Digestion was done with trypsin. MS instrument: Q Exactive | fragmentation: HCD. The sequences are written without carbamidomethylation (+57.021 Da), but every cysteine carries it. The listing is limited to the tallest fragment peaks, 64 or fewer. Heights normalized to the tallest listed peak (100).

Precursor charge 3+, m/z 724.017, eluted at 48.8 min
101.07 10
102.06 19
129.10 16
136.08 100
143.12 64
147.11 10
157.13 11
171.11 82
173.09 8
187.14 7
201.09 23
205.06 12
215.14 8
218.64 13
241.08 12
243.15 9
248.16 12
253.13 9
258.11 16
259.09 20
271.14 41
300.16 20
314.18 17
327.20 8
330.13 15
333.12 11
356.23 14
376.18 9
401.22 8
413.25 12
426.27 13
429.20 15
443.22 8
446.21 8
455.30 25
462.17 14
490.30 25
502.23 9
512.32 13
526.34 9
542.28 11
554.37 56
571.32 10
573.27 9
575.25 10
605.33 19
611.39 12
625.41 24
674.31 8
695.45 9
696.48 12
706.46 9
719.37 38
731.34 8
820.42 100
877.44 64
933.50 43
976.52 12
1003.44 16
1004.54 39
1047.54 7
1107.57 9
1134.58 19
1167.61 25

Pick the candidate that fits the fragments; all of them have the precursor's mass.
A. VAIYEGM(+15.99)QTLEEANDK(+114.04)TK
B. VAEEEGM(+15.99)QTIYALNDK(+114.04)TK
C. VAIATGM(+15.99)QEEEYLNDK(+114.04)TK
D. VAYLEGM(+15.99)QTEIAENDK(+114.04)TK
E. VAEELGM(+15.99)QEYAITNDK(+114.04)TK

Pick E, VAEELGM(+15.99)QEYAITNDK(+114.04)TK. Ion matches (b and y): 6 for A, 8 for B, 6 for C, 6 for D and 14 for E.

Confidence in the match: 99%
Assigned peaks:
mz,ion
101.07,immonium Q
102.06,immonium E
129.10,y(1)-H2O
136.08,immonium Y
143.12,a(2)
147.11,y(1)
171.11,b(2)
173.09,internal-AE-CO
187.14,internal-IT-CO
201.09,internal-AE
205.06,internal-GM(+15.99)
215.14,internal-IT
241.08,internal-EE-H2O
248.16,y(2)
258.11,internal-QE
259.09,internal-EE
300.16,b(3)
330.13,internal-AEE
333.12,internal-GM(+15.99)Q
429.20,b(4)
443.22,internal-AEEL
446.21,internal-LGM(+15.99)Q
462.17,internal-GM(+15.99)QE
490.30,y(3)
542.28,b(5)
573.27,internal-TNDK(+114.04)
605.33,y(4)
719.37,y(5)
820.42,y(6)
933.50,y(7)
1003.44,b(9)
1004.54,y(8)
1167.61,y(9)